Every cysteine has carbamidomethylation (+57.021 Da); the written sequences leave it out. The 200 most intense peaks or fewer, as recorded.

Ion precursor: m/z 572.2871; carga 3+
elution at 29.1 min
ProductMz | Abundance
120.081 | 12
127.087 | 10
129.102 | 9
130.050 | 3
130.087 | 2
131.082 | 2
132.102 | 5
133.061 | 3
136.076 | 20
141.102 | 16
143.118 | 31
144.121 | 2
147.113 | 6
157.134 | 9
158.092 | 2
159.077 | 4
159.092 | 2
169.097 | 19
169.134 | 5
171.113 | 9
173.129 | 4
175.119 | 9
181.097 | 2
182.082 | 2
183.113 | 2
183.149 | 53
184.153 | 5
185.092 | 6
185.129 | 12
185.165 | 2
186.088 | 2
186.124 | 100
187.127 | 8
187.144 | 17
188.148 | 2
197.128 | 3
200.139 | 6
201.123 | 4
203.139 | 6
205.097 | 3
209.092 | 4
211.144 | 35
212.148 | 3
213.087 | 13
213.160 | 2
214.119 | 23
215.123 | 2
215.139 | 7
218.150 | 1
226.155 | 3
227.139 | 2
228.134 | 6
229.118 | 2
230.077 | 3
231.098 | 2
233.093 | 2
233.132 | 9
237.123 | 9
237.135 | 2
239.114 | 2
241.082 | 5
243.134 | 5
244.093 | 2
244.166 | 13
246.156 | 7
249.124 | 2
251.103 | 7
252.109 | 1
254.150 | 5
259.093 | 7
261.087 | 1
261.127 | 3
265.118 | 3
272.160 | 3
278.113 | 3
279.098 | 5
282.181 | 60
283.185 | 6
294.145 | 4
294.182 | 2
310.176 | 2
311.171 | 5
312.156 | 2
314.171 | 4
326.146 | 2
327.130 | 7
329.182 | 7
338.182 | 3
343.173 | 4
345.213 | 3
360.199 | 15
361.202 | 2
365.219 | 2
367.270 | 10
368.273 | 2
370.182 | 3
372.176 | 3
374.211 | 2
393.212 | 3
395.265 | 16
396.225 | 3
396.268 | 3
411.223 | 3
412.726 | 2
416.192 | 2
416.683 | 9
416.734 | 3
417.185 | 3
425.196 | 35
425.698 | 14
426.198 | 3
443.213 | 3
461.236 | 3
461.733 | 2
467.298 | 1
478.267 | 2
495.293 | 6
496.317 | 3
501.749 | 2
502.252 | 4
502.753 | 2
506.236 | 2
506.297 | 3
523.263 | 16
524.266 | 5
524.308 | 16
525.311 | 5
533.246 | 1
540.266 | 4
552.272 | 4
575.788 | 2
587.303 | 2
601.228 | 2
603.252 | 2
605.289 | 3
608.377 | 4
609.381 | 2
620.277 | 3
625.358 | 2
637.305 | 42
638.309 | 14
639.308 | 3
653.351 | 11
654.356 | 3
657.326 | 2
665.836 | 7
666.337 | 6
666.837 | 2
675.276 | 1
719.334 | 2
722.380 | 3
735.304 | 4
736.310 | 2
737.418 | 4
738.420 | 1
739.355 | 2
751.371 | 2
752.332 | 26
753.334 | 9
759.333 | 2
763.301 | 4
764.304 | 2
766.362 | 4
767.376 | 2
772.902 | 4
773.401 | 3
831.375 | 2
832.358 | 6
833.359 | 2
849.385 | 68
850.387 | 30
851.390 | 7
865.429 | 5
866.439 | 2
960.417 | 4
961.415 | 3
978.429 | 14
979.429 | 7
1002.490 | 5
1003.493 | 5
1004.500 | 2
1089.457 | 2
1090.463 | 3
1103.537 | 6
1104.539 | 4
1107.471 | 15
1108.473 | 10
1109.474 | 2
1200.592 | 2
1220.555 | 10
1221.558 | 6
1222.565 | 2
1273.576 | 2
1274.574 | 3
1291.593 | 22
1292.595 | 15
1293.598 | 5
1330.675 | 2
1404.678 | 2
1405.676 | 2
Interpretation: NVPIALEEPDNYNAR [0.99]
Mods: none
Elemental formula: C74H115N21O26
Monoisotopic mass: 1713.8322 Da
Precursor error: +4.2 ppm
Intensity explained: 69%
Cleavages seen: 13 of 14
Protein match: Iron-containing alcohol dehydrogenase (Cthe_0101, A3DBL3)
Position in protein: 227-241
Protein's organism: Acetivibrio thermocellus
Peak annotations: 175.119 [y1]; 246.156 [y2]; 360.199 [y3]; 523.263 [y4]; 637.305 [y5]; 752.332 [y6]; 849.385 [y7]; 425.196 [y7²⁺]; 978.429 [y8]; 1107.471 [y9]; 1220.555 [y10]; 1291.593 [y11]; 1404.678 [y12]; 751.371 [y13²⁺]; 214.119 [b2]; 311.171 [b3]; 495.293 [b5]; 608.377 [b6]; 737.418 [b7]; 158.092 [y1-NH3]; 343.173 [y3-NH3]; 506.236 [y4-NH3]; 620.277 [y5-NH3]; 735.304 [y6-NH3]; 831.375 [y7-H2O]; 832.358 [y7-NH3]; 416.192 [y7-H2O²⁺]; 416.683 [y7-NH3²⁺]; 960.417 [y8-H2O]; 1089.457 [y9-H2O]; 1273.576 [y11-H2O]; 1274.574 [y11-NH3]; 294.145 [b3-NH3]; 478.267 [b5-NH3]; 186.124 [a2]; 467.298 [a5]; 157.134 [IA-CO internal]; 169.134 [VP-CO internal]; 183.149 [PI-CO internal]; 185.092 [PD-CO internal]; 185.129 [IA internal]; 186.088 [NA internal]; 197.128 [VP internal]; 211.144 [PI internal]; 213.087 [PD internal]; 215.139 [LE-CO internal]; 230.077 [DN internal]; 231.098 [EE-CO internal]; 241.082 [EE-H2O internal]; 243.134 [LE internal]; 259.093 [EE internal]; 278.113 [NY internal]; 282.181 [PIA internal]; 314.171 [ALE internal]; 327.130 [PDN internal]; 372.176 [LEE internal]; 395.265 [PIAL internal]; 443.213 [ALEE internal]; 524.308 [PIALE internal]; 653.351 [PIALEE internal]; 675.276 [PDNYNA internal]; 136.076 [imm. Y]; 184.153 [PI-CO internal iso1]; 187.127 [a2 iso1]; 212.148 [PI internal iso1]; 215.123 [b2 iso1]; 283.185 [PIA internal iso1]; 361.202 [y3 iso1]; 396.268 [PIAL internal iso1]; 417.185 [y7-NH3²⁺ iso1]; 425.698 [y7²⁺ iso1]; 426.198 [y7²⁺ iso2]; 524.266 [y4 iso1]; 525.311 [PIALE internal iso1]; 609.381 [b6 iso1]; 638.309 [y5 iso1]; 639.308 [y5 iso2]; 654.356 [PIALEE internal iso1]; 736.310 [y6-NH3 iso1]; 738.420 [b7 iso1]; 753.334 [y6 iso1]; 833.359 [y7-NH3 iso1]; 850.387 [y7 iso1]; 851.390 [y7 iso2]; 961.415 [y8-H2O iso1]; 979.429 [y8 iso1]; 1090.463 [y9-H2O iso1]; 1108.473 [y9 iso1]; 1109.474 [y9 iso2]; 1221.558 [y10 iso1]; 1222.565 [y10 iso2]; 1292.595 [y11 iso1]; 1293.598 [y11 iso2]; 1405.676 [y12 iso1]
Probable second peptide in the scan: GITINITHVEYETPK (3+, m/z 572.31): 147.113 [y1]; 171.113 [b2]; 244.166 [y2]; 272.160 [b3]; 345.213 [y3]; 766.362 [y6]; 865.429 [y7]; 1002.490 [y8]; 1103.537 [y9]

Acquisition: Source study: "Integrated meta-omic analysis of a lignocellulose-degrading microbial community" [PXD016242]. A cellulose-degrading, methane-producing microbial consortium (SEM1b) enriched from a biogas reactor was grown on spruce cellulose and sampled over its life cycle at eight time points in triplicate flasks. Metaproteomics, with metatranscriptomics and metabolomics, was used to estimate absolute protein and RNA levels and protein-to-RNA ratios per population over time. Sample conditions: organism: SEM1b microbial consortium (Ruminiclostridium thermocellum, Coprothermobacter proteolyticus, Methanothermobacter thermautotrophicus and others); material: cells from culture; medium: spruce cellulose medium; time: 38 h. Protein cleavage by trypsin. Precursors were fragmented using HCD; instrument: Q Exactive.